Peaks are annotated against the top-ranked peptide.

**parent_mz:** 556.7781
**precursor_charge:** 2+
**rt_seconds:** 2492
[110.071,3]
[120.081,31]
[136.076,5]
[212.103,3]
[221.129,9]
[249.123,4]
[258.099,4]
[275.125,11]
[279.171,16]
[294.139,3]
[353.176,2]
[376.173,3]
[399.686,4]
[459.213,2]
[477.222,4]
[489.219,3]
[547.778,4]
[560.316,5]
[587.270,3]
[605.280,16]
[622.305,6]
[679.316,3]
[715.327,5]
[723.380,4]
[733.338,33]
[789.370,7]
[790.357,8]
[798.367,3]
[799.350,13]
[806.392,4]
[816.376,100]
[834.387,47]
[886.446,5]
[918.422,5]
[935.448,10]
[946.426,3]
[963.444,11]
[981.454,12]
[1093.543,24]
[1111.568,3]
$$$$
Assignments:
110.071  imm. H
120.081  imm. F
221.129  internal TF-28
249.123  internal TF
275.125  b2
279.171  y2
294.139  b5-18^2
376.173  b3
459.213  b4-18
477.222  b4
547.778  p-18^2
587.270  b5-18
605.280  b5
715.327  b6-18
733.338  b6
806.392  a7
816.376  b7-18
834.387  b7
963.444  b8-18
981.454  b8
Proposed sequence: HHTTQQTFL (very high)
Chemical formula: C49H73N15O15
Monoisotopic mass: 1111.5411 Da
Mass error: +0.5 ppm
Backbone bonds with an ion: 7 of 8
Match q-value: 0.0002
Measured neutral mass: 1111.542 Da

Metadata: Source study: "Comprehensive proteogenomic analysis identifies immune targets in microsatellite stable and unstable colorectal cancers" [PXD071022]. Taxonomy: Homo sapiens. Experimental condition: material: primary tumor tissue (colon); clinical group: colorectal adenocarcinoma; extract: HLA class I peptides (W6/32 immunoprecipitation). Proteolytic digestion was not part of the sample preparation. Which instrument? Orbitrap Ascend.